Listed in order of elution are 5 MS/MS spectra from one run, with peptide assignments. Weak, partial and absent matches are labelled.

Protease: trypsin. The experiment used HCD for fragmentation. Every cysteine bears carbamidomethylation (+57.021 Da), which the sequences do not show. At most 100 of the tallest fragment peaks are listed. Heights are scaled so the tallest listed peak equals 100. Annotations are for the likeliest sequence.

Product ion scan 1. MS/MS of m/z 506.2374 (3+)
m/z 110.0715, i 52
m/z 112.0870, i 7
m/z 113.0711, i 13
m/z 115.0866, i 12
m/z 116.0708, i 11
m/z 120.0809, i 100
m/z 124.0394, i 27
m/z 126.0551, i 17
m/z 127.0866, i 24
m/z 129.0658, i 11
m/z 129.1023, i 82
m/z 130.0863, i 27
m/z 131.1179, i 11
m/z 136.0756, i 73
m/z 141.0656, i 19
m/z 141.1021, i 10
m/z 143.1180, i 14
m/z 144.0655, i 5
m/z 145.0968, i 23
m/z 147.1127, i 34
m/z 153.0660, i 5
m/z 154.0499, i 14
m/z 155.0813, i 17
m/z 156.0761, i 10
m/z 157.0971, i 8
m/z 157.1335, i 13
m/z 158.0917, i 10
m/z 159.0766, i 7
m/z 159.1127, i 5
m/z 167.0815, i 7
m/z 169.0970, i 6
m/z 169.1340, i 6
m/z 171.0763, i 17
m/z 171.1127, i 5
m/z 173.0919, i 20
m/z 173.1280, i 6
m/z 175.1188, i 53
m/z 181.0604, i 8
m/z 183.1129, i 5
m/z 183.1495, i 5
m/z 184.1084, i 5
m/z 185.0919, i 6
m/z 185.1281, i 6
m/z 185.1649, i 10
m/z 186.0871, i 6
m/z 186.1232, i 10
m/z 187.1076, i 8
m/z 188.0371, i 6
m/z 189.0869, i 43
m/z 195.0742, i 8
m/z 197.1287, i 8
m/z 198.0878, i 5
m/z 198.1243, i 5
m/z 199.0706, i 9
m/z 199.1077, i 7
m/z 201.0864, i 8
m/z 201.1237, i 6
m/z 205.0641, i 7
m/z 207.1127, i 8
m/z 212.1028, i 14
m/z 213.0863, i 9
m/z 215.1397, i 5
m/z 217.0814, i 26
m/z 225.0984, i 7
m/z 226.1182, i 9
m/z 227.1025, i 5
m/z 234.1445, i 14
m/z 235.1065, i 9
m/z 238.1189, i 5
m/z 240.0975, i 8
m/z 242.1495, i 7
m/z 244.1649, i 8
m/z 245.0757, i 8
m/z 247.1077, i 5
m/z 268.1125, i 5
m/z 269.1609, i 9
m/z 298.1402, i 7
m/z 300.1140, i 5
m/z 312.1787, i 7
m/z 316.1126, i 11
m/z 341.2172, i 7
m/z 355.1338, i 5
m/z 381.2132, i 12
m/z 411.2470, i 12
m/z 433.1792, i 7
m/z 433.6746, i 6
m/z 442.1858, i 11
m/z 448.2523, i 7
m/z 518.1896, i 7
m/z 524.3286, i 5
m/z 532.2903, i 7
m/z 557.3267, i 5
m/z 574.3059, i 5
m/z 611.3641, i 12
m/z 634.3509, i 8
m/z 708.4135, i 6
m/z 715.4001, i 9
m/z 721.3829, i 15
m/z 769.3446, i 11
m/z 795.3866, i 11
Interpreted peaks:
y1: 175.1188
y2: 312.1787
y3: 411.2470
y4: 524.3286
y5: 611.3641
y6: 708.4135
y1-NH3: 158.0917
b2-H2O: 240.0975
b4-H2O: 518.1896
H immonium: 110.0715
R-NH3 immonium: 112.0870
Y immonium: 136.0756
First choice: QEYDESGPSIVHR (likely, 80%); alternatively anything else (unlikely, 20%)

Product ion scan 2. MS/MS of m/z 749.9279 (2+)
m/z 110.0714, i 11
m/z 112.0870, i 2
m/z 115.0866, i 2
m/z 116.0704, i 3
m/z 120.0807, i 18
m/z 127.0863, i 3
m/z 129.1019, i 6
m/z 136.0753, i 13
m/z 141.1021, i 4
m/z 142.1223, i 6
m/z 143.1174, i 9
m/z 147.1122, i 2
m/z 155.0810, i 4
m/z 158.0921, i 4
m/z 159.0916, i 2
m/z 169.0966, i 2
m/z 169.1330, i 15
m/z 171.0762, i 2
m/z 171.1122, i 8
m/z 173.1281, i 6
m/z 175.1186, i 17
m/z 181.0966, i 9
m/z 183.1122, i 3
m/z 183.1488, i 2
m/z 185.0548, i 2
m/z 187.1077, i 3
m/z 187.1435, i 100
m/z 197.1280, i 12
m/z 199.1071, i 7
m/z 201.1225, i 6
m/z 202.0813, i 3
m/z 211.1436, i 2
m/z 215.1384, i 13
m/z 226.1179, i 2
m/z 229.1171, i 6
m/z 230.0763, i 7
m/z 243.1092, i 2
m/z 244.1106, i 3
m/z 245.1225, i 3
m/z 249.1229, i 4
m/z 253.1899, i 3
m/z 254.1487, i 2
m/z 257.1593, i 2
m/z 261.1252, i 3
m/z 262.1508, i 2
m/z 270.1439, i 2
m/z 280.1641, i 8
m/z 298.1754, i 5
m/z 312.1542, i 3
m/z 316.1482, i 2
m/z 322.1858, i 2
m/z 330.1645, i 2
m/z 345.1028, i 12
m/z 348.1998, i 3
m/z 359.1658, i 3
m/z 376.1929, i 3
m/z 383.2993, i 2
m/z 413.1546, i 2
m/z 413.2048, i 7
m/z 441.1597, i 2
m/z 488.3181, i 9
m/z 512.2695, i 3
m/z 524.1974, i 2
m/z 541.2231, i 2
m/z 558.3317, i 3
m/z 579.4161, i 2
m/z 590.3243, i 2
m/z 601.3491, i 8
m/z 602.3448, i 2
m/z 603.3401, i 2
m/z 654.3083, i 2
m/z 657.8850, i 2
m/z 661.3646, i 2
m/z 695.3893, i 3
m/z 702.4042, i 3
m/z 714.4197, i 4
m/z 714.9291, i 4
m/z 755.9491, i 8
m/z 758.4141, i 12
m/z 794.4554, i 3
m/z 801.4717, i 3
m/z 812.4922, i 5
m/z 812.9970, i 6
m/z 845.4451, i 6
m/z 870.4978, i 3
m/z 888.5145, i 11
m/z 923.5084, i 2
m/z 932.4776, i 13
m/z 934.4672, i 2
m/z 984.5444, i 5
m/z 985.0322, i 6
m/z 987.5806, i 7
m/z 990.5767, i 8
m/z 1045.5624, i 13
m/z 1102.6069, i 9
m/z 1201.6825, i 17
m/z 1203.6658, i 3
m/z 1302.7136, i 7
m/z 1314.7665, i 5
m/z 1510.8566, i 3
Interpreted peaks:
y1: 175.1186
y4: 488.3181
y5: 603.3401
y6: 702.4042
y7: 801.4717
y8: 888.5145
y9: 987.5806
y10: 1102.6069
y11: 1201.6825
y12: 1302.7136
b2: 197.1280
b3: 298.1754
b5: 512.2695
y1-NH3: 158.0921
y2-NH3: 257.1593
y8-H2O: 870.4978
b3-H2O: 280.1641
a2: 169.1330
int. DLT-H2O: 312.1542
int. TVD: 316.1482
int. DLT: 330.1645
int. PTVD: 413.2048
R-NH3 immonium: 112.0870
First choice: VPTVDVSVVDLTVR (confident, 99%)

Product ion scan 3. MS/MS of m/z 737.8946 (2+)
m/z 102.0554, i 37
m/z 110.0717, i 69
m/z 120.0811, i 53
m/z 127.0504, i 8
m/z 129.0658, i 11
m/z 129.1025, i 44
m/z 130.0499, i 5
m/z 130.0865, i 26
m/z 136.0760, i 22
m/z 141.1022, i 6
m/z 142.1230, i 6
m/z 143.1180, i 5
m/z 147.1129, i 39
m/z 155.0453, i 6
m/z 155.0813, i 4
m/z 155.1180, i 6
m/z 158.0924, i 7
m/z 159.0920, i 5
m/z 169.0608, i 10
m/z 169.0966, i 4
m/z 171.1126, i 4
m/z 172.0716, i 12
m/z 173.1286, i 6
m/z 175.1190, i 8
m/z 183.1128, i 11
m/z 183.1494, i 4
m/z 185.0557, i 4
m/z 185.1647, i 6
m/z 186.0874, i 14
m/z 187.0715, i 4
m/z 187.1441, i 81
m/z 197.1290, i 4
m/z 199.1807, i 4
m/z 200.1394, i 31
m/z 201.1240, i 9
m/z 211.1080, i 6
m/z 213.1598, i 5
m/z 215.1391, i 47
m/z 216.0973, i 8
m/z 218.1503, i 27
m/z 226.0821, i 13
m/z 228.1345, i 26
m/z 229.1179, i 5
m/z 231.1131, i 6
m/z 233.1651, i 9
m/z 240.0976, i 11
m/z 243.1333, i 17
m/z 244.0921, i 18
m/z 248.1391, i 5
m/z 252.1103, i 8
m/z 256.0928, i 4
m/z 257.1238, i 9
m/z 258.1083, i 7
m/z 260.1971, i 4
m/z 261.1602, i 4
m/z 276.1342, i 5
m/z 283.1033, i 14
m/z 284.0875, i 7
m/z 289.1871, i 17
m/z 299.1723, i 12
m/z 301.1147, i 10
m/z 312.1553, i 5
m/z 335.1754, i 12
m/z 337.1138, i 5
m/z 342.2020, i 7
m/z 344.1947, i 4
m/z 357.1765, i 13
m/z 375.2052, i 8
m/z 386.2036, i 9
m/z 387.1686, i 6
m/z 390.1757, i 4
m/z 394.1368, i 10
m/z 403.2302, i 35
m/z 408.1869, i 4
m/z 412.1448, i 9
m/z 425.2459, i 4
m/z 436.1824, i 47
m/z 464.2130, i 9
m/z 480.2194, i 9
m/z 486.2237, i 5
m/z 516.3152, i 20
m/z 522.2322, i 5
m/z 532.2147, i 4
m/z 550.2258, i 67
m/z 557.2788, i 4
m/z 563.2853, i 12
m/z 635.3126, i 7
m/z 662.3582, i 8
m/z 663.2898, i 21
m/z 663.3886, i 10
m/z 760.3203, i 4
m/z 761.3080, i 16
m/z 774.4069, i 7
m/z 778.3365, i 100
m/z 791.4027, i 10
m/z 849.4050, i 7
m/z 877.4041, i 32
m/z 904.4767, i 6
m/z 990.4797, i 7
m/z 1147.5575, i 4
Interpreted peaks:
y1: 147.1129
y3: 335.1754
y4: 464.2130
y5: 563.2853
y6: 662.3582
y7: 791.4027
y8: 904.4767
y10: 1147.5575
b2: 215.1391
y1-H2O: 129.1025
y1-NH3: 130.0865
b2-H2O: 197.1290
b4-NH3: 425.2459
a2: 187.1441
E immonium: 102.0554
First choice: TLLNELEVVEGMK (confident, 99%)

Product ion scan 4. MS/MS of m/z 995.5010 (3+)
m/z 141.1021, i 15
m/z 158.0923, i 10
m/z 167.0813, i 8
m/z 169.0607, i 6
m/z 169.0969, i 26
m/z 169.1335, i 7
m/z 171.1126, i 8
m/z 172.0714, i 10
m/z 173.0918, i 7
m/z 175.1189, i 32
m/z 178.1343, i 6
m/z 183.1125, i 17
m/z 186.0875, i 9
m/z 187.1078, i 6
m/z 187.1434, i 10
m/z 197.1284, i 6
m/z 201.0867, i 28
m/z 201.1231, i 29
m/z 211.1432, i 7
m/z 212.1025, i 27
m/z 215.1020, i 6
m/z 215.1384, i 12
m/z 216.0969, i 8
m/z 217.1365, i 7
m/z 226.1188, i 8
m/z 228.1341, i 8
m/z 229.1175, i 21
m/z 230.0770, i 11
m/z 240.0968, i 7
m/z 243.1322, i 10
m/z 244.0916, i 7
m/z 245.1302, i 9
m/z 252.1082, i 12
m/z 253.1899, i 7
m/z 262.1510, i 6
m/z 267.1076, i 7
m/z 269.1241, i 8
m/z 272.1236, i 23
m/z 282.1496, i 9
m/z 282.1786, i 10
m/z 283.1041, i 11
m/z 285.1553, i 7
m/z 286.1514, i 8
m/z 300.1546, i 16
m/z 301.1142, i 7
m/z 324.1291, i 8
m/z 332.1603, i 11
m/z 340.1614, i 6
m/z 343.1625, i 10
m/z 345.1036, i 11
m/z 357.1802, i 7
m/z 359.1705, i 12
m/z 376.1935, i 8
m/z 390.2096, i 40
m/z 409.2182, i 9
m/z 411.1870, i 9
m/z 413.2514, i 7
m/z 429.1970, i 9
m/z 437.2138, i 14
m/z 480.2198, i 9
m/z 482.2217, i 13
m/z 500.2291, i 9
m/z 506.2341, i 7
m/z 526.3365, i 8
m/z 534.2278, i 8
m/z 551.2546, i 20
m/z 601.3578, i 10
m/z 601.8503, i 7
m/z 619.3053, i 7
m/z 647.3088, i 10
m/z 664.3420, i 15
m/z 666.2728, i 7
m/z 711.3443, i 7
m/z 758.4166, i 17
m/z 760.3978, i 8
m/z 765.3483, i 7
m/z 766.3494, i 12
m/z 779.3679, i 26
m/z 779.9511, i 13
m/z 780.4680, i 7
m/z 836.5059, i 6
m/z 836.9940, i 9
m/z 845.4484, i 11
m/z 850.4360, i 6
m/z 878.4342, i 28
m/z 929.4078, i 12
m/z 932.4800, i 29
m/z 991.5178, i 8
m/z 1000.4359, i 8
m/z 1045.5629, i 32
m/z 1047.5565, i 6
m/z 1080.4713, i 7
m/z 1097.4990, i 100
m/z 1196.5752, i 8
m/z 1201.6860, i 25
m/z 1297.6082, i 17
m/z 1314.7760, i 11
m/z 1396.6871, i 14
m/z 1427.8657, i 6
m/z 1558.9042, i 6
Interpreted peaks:
y1: 175.1189
y3: 390.2096
y6: 766.3494
y7: 929.4078
y8: 1000.4359
y9: 1097.4990
y10: 1196.5752
y11: 1297.6082
y12: 1396.6871
b2: 243.1322
y1-NH3: 158.0923
y2-NH3: 286.1514
y9-NH3: 1080.4713
a2: 215.1384
int. NAV: 285.1553
int. PAY: 332.1603
int. VEN: 343.1625
First choice: EIAEKFLGSTVENAVVTVPAYFNDSQR (probable, 90%)

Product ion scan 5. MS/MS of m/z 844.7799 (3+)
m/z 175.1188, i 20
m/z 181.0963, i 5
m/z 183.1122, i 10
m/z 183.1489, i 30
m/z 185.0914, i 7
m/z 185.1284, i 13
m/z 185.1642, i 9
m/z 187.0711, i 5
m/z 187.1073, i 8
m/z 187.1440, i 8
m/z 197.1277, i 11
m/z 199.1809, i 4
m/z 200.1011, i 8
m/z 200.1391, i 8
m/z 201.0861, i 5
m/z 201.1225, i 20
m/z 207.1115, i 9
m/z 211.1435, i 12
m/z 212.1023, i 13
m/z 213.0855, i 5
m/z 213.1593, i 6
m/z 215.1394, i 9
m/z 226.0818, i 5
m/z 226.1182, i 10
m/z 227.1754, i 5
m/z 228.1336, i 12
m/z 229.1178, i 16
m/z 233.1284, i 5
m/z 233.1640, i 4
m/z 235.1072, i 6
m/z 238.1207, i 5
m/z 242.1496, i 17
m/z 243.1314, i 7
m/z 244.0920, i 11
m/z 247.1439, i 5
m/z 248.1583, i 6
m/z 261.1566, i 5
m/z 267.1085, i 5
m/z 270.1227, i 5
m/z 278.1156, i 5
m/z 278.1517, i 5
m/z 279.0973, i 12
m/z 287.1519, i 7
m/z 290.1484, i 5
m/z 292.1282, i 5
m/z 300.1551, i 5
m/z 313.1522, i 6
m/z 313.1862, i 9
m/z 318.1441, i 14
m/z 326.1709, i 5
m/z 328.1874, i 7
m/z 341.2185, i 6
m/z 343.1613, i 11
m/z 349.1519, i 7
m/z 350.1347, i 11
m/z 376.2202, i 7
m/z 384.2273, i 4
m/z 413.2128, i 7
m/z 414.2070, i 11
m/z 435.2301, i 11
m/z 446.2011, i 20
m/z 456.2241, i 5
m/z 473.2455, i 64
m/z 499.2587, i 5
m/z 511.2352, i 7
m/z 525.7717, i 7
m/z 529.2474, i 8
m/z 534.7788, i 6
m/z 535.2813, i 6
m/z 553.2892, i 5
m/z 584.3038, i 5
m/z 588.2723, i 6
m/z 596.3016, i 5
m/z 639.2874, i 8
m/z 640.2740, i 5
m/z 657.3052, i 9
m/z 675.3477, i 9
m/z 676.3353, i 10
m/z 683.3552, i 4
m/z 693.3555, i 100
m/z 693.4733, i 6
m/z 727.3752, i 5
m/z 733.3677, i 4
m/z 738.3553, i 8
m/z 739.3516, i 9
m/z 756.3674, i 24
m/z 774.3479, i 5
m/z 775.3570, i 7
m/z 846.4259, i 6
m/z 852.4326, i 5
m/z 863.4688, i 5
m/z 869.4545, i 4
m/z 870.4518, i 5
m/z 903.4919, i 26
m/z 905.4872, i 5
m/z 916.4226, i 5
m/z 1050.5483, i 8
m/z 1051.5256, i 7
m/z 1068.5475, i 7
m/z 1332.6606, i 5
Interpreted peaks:
y2: 248.1583
y3: 376.2202
y5: 596.3016
y6: 693.3555
y8: 903.4919
y12²⁺: 676.3353
b3: 414.2070
b6: 657.3052
b7: 756.3674
b8: 869.4545
b10: 1068.5475
y6-H2O: 675.3477
b5-NH3: 511.2352
b6-H2O: 639.2874
b6-NH3: 640.2740
b7-H2O: 738.3553
b7-NH3: 739.3516
b8-NH3: 852.4326
b10-H2O: 1050.5483
b10-NH3: 1051.5256
a2: 287.1519
int. GGE-H2O: 226.0818
int. GGE: 244.0920
int. IQA: 313.1862
int. PGY: 318.1441
int. VIQ: 341.2185
int. VGGE: 343.1613
int. GYQ: 349.1519
int. AYD: 350.1347
int. PGYQ: 446.2011
b8 M+1: 870.4518
First choice: QWVGGEVIQALAYDVPIPGYQTK (confident, 99%)